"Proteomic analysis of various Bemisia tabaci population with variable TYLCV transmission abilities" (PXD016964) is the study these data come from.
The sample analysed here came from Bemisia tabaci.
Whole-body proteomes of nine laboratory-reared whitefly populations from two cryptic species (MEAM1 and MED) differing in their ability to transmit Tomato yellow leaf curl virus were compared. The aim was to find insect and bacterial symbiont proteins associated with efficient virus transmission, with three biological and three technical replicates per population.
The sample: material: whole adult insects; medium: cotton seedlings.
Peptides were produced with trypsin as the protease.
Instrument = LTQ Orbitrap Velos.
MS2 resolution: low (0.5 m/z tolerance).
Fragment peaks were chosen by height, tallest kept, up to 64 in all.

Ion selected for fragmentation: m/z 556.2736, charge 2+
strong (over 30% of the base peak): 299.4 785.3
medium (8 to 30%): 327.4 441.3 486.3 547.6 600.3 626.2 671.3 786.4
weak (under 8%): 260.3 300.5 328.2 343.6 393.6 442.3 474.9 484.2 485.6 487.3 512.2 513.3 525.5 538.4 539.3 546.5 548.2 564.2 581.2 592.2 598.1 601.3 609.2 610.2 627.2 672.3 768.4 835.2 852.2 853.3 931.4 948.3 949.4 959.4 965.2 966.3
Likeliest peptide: YYNANPELK, firm, 99%
Precursor error: -1.7 ppm | Intensity explained: 83% | Backbone bonds with an ion: 7 of 8 | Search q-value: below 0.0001 | Protein: Alpha-1,4 glucan phosphorylase (BEMITA_LOCUS5822, A0A7S5LJY3) | Protein positions: 732-740 | Taxon: Bemisia tabaci | Order not fixed by the main ion series: P6-E7
Fragment assignments: 260.3 (y2), 299.4 (a2), 327.4 (y6-H2O++ or b2), 441.3 (b3), 442.3 (b3 isotope), 474.9 (y8++), 486.3 (y4), 487.3 (y4 isotope), 512.2 (b4), 513.3 (b4 isotope), 600.3 (y5), 601.3 (y5 isotope), 609.2 (b5-NH3), 610.2 (b5-NH3 isotope), 626.2 (b5), 627.2 (b5 isotope), 671.3 (y6), 672.3 (y6 isotope), 768.4 (y7-NH3), 785.3 (y7), 786.4 (y7 isotope), 852.2 (b7), 853.3 (b7 isotope), 965.2 (b8), 966.3 (b8 isotope)